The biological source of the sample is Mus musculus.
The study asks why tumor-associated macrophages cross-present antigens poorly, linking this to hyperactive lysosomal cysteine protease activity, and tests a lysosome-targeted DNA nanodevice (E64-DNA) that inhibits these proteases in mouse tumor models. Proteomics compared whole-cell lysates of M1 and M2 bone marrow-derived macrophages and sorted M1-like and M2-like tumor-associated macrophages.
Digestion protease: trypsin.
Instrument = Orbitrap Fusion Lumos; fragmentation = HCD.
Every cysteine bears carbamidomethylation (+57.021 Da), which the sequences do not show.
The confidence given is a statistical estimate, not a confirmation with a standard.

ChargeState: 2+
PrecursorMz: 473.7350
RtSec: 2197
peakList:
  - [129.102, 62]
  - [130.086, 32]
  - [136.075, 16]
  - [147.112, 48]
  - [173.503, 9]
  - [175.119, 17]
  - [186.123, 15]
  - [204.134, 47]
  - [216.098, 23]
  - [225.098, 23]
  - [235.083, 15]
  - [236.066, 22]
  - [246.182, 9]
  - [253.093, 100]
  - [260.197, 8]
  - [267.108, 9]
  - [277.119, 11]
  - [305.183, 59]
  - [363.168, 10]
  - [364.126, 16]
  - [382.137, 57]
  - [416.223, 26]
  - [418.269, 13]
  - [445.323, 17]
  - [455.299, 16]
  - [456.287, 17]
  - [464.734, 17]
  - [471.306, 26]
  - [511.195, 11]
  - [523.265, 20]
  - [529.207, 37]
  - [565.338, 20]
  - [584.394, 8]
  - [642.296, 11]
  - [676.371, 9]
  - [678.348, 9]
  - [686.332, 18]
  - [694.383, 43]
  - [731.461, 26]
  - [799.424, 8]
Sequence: DHEFITGK - confident
Formula: C42H63N11O14
Monoisotopic mass: 945.4556 Da
Mass error: -0.2 ppm
Cleavages seen: 7 of 7
Source protein: Nuclear autoantigen Sp-100 (Sp100, O35892)
Organism: Mus musculus
Measured neutral mass: 945.455 Da
Residues the ladder does not order: none
Peak assignments: y(1) (147.112); y(2) (204.134); y(3) (305.183); y(4) (418.269); y(5) (565.338); y(6) (694.383); y(7)^2 (416.223); b(2) (253.093); b(3) (382.137); b(4) (529.207); b(5) (642.296); y(1)-H2O (129.102); y(1)-NH3 (130.086); y(2)-H2O (186.123); y(6)-H2O (676.371); b(2)-H2O (235.083); b(3)-H2O (364.126); b(4)-H2O (511.195); b(6)-H2O^2 (363.168); a(2) (225.098); p-H2O^2 (464.734); internal HE (267.108); internal EF (277.119)